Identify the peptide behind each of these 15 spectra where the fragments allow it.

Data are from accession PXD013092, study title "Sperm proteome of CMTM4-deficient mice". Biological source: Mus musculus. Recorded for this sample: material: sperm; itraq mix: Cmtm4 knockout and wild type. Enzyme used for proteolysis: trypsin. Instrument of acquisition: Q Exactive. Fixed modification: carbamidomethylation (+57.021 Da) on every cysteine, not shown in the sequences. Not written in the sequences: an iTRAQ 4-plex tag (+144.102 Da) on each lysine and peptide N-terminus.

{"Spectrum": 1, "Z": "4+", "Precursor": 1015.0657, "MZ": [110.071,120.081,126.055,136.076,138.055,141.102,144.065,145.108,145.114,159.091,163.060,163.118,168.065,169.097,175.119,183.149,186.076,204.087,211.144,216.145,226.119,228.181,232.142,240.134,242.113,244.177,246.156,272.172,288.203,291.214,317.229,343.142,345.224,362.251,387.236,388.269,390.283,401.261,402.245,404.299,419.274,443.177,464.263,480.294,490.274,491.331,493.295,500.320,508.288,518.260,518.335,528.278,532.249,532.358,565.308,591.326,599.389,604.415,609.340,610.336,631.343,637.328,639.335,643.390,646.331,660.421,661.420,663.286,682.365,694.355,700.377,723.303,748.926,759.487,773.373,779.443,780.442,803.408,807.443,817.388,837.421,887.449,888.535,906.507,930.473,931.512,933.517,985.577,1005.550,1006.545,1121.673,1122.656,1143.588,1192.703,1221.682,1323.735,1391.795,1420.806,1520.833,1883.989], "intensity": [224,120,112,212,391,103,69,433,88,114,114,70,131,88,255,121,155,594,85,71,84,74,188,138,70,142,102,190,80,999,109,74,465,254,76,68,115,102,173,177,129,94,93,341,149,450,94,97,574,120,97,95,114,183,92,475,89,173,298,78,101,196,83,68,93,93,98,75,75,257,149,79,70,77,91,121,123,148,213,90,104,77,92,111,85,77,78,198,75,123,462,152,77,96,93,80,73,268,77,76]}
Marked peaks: 145.11 = whole tag | 216.15 = b_1 | 291.21 = y_1 | 387.24 = y_7-18(2+) | 390.28 = y_2 | 493.30 = y_9(2+) | 532.36 = y_4 | 682.37 = b_6-18 | 700.38 = b_6 | 888.54 = y_8 | 985.58 = y_9 | 1323.74 = y_27(2+) | 1420.81 = y_29(2+)
Best match: ASPATQPPPLLPPSTPGPDATVVGSAPTPLLPPSATAAVK [toss-up]

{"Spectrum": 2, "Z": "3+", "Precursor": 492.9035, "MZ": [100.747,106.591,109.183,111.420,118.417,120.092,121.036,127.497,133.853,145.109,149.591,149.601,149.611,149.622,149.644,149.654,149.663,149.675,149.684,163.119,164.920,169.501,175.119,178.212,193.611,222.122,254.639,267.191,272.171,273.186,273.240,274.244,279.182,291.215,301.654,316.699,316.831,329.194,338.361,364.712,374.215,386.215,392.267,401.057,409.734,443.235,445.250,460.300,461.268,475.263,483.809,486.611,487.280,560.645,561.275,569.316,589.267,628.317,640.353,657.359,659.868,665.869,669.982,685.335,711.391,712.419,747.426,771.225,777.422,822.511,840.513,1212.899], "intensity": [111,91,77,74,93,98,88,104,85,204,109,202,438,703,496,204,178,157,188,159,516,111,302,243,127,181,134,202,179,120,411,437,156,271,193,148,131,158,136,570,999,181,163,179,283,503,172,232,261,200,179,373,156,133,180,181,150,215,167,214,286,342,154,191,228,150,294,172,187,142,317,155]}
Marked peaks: 145.11 = whole tag | 175.12 = y_1 | 193.61 = y_4(2+) | 222.12 = y_5(2+) | 386.22 = y_4 | 443.24 = y_5 | 561.28 = b_6 | 628.32 = y_8 | 685.34 = y_9
Best match: TGSGGGSSGGGGAGPGGR [toss-up]

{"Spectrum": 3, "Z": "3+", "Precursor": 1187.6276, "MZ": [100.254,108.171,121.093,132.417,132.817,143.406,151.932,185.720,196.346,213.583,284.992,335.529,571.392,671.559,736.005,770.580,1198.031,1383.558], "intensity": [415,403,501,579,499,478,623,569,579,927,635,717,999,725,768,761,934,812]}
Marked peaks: nothing assigned
Best match: unidentified

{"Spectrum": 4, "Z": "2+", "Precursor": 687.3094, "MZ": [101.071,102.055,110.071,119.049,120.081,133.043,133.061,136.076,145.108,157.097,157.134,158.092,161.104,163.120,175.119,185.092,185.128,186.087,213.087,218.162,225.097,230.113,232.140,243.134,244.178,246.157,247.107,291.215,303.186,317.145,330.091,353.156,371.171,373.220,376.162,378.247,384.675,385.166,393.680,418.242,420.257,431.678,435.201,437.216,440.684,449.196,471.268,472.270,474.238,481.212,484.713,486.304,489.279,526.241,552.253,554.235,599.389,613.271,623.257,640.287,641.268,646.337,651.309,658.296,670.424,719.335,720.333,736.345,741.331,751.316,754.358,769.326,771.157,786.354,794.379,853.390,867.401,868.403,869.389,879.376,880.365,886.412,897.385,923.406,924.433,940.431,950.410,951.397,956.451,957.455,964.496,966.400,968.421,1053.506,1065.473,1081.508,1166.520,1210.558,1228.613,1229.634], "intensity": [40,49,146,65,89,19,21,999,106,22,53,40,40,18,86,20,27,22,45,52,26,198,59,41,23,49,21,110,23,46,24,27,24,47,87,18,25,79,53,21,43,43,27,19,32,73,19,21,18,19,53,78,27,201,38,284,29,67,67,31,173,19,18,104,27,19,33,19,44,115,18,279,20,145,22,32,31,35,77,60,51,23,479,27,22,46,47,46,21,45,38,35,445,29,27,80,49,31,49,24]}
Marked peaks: nothing assigned
Best match: no peptide assigned

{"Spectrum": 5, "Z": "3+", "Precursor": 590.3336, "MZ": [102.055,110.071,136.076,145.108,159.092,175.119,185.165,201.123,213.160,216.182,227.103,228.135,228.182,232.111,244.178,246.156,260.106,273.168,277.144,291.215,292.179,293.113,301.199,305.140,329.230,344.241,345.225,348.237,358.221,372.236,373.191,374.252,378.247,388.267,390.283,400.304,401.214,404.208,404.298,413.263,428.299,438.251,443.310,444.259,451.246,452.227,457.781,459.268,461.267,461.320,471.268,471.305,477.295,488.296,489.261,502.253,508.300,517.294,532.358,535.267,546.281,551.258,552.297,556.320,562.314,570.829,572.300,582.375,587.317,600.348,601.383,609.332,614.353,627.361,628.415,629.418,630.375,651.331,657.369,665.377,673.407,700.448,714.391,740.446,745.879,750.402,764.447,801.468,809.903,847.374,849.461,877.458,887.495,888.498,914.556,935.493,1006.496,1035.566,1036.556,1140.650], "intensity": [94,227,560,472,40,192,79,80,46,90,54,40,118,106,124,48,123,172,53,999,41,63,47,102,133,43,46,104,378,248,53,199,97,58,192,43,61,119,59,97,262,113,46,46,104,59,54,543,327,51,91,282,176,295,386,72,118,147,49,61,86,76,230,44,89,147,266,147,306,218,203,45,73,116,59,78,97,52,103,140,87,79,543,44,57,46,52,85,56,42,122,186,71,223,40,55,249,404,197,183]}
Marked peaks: nothing assigned
Best match: no peptide assigned

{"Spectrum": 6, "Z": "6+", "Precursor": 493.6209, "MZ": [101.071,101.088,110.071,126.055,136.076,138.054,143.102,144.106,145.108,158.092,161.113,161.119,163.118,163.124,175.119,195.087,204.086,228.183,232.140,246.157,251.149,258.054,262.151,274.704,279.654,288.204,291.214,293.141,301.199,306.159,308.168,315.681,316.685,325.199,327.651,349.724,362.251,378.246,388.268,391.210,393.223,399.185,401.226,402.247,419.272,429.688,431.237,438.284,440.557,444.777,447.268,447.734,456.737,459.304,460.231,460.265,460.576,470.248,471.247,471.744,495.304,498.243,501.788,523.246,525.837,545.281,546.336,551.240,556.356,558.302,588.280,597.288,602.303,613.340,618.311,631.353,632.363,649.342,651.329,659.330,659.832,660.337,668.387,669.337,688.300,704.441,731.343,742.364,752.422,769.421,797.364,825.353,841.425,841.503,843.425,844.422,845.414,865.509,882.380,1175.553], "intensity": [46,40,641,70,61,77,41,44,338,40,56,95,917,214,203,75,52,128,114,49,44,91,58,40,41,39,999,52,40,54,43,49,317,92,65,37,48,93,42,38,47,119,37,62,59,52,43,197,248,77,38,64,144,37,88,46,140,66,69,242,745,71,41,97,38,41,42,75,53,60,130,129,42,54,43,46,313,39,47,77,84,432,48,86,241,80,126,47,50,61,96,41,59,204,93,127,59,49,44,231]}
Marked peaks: nothing assigned
Best match: no confident match

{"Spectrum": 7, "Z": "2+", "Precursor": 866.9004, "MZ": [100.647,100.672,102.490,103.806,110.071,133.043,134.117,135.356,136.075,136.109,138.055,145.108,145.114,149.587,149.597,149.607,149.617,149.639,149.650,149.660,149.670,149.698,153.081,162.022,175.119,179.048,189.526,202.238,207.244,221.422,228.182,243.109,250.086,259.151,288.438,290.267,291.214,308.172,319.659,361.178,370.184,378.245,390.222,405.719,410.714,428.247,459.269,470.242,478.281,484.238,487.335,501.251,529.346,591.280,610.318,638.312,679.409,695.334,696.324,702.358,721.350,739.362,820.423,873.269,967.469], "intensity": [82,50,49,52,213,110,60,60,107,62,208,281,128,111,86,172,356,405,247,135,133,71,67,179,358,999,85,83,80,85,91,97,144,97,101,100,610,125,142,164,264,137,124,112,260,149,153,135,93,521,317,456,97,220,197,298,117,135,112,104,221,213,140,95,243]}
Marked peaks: nothing assigned
Best match: unknown

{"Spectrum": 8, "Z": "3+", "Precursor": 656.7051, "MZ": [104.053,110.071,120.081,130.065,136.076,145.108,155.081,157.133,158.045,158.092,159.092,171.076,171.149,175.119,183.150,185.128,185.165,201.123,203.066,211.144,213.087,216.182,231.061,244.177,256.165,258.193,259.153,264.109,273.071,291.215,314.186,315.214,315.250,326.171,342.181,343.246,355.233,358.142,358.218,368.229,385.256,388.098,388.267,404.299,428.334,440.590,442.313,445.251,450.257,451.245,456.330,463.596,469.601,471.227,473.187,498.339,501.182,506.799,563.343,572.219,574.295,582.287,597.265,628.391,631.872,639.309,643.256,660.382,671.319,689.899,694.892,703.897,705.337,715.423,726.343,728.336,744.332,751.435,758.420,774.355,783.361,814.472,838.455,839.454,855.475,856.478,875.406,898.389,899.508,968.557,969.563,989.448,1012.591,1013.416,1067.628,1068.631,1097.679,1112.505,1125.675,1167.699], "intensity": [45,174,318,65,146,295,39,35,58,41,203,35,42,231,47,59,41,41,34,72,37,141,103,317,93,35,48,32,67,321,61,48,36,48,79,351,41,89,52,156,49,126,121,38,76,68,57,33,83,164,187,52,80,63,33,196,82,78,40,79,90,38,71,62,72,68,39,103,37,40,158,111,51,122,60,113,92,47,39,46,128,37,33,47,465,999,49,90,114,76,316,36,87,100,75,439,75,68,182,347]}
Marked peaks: nothing assigned
Best match: not identified

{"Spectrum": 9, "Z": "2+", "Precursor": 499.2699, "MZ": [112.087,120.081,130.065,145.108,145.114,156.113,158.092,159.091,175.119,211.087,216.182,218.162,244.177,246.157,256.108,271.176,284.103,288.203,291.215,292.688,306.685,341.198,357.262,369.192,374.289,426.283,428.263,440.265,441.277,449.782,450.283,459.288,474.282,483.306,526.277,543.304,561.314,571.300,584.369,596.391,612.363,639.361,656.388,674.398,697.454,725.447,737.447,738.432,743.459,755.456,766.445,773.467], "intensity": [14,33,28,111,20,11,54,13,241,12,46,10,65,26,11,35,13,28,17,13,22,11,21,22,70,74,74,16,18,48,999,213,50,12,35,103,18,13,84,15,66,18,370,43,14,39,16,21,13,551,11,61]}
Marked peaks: nothing assigned
Best match: unassigned

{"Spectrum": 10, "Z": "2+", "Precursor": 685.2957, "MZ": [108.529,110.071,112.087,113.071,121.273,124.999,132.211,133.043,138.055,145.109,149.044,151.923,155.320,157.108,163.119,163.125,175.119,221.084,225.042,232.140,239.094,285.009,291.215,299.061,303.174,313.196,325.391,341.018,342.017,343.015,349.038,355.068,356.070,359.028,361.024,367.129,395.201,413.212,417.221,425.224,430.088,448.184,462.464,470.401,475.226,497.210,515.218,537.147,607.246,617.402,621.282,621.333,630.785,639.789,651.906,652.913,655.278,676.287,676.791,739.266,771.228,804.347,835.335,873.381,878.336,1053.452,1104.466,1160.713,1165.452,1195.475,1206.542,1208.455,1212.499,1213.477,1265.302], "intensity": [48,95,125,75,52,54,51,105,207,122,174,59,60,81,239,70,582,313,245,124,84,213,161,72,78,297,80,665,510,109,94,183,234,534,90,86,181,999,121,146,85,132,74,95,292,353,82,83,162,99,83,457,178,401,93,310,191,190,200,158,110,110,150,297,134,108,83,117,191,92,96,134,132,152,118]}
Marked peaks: nothing assigned
Best match: unknown

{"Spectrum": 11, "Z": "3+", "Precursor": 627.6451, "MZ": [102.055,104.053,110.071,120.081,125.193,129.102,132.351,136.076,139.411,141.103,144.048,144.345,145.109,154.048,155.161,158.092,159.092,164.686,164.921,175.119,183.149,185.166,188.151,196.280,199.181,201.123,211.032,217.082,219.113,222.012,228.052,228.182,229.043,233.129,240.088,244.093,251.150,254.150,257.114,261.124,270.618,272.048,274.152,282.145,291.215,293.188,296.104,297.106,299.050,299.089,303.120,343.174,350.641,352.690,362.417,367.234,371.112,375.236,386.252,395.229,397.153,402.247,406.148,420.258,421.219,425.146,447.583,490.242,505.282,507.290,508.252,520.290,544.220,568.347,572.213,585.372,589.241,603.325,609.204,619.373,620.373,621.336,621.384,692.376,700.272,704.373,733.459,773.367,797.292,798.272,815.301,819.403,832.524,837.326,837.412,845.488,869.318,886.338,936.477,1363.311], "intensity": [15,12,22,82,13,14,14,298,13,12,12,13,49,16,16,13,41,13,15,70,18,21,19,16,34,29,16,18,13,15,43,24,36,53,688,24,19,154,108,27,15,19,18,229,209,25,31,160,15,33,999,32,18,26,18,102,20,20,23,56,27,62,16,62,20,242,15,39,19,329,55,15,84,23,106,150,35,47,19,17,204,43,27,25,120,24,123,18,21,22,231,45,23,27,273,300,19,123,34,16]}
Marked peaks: nothing assigned
Best match: no confident match

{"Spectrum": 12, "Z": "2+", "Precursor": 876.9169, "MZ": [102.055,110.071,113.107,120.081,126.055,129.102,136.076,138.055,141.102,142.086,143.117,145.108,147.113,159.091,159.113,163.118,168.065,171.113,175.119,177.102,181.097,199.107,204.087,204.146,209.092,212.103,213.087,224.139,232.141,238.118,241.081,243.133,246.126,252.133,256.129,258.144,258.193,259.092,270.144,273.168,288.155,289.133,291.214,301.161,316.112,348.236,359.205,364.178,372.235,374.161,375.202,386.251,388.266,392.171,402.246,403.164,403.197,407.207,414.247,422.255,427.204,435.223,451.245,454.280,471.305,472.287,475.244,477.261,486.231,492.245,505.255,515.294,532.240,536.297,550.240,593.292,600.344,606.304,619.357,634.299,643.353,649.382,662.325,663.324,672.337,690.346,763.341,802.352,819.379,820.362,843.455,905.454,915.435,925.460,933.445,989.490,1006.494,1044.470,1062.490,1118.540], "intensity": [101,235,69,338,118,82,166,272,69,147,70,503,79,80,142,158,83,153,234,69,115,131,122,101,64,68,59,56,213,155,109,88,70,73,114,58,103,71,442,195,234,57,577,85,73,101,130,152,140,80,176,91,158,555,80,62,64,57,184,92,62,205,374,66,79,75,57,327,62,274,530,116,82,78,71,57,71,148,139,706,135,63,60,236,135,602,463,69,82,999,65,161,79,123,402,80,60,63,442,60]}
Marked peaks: nothing assigned
Best match: unassigned

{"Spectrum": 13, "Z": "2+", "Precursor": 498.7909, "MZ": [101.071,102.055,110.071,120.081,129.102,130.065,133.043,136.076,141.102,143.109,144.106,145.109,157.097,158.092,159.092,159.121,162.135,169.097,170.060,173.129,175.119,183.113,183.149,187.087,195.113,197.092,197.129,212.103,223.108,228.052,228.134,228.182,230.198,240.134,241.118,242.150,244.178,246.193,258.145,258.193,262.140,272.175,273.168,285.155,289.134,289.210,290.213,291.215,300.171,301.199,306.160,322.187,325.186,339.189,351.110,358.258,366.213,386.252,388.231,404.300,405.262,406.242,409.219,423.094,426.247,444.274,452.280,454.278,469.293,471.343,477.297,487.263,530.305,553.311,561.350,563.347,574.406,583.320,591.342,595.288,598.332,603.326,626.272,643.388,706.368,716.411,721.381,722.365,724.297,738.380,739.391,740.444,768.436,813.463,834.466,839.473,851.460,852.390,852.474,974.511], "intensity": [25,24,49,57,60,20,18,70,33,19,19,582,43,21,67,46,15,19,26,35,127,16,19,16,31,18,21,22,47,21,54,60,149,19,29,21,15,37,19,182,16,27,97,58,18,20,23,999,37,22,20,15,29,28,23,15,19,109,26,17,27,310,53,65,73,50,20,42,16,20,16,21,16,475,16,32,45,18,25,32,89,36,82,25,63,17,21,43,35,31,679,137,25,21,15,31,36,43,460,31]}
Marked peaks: nothing assigned
Best match: no reliable match

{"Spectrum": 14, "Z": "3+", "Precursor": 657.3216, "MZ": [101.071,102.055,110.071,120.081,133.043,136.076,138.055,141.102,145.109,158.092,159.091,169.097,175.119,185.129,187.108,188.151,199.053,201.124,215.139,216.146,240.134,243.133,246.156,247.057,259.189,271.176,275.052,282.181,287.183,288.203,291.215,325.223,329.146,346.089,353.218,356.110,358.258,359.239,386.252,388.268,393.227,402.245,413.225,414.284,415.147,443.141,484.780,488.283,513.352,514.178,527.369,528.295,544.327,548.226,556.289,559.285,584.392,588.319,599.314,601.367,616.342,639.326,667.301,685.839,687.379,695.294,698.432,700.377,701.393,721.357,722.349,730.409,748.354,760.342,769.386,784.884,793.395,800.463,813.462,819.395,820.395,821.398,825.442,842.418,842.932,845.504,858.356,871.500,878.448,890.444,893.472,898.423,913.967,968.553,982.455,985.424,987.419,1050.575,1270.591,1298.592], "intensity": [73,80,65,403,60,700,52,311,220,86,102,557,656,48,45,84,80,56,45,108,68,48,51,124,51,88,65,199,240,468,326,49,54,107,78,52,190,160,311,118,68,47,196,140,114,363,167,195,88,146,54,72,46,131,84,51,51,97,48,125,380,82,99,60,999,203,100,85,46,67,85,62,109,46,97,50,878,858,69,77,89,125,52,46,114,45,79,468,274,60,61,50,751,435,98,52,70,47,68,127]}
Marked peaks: nothing assigned
Best match: no confident match

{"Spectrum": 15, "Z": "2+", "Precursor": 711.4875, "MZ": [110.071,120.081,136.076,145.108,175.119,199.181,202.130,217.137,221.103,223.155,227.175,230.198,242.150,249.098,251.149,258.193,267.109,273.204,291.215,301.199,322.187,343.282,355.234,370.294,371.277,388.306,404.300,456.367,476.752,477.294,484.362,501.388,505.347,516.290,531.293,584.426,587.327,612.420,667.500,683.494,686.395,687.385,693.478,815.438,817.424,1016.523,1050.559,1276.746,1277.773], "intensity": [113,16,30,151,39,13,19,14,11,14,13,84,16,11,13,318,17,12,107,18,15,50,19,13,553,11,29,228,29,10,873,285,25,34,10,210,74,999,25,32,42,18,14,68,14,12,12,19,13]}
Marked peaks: nothing assigned
Best match: no reliable match